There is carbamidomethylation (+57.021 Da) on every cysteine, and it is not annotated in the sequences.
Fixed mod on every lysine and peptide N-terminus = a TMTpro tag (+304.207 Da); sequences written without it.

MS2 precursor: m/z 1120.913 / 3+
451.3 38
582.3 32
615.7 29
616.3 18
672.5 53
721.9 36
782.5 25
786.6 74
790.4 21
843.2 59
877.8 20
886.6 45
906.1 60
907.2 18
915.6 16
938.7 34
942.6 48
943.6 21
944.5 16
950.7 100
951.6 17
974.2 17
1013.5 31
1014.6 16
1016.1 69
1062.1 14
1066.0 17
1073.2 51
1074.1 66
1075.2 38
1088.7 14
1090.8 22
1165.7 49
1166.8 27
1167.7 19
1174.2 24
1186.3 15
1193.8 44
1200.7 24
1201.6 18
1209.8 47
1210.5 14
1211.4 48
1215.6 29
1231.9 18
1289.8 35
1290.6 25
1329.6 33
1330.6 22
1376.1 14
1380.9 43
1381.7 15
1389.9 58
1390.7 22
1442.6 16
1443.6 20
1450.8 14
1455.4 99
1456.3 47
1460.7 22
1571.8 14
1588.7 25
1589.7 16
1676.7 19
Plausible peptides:
* FEALAAHDALVELSGAMN(deam)TTACSLMK: tentative, 55%
* FEALAAHDALVELSGAMNTTACSLMK via the M+1 peak: doubtful, 30%
A deamidated peptide is hard to tell from a heavier isotope of the unmodified one.
Fragment ions (top candidate): 451.3 [y1] | 582.3 [y2] | 615.7 [b9(2+)] | 672.5 [b10(2+)] | 721.9 [b11(2+)] | 782.5 [y4] | 786.6 [b12(2+)] | 843.2 [b13(2+)] | 877.8 [b14-H2O(2+)] | 886.6 [b14(2+)] | 906.1 [b15-H2O(2+)] | 942.6 [y5] | 943.6 [y5+i] | 950.7 [b16(2+)] | 1013.5 [y6] | 1014.6 [y6+i] | 1016.1 [b17(2+)] | 1066.0 [y17(2+)] | 1165.7 [b20-H2O(2+)] | 1210.5 [b21(2+)] | 1215.6 [y8] | 1442.6 [b11] | 1455.4 [y25(2+)] | 1571.8 [b12 or y12-H2O] | 1676.7 [y13]

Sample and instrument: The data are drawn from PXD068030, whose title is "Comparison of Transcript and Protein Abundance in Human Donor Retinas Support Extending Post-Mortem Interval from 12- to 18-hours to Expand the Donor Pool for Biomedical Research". Sample organism: Homo sapiens. Recorded for this sample: material: retina (macular punch inferior to fovea); mixed in multiplex: post-mortem interval 12 h and 18 h, 7 donors; fraction: high pH fraction 34% acetonitrile. Protease: trypsin. Note that the data were acquired on Orbitrap Eclipse with CID fragmentation. Expect fragment mass errors of up to 0.5 m/z.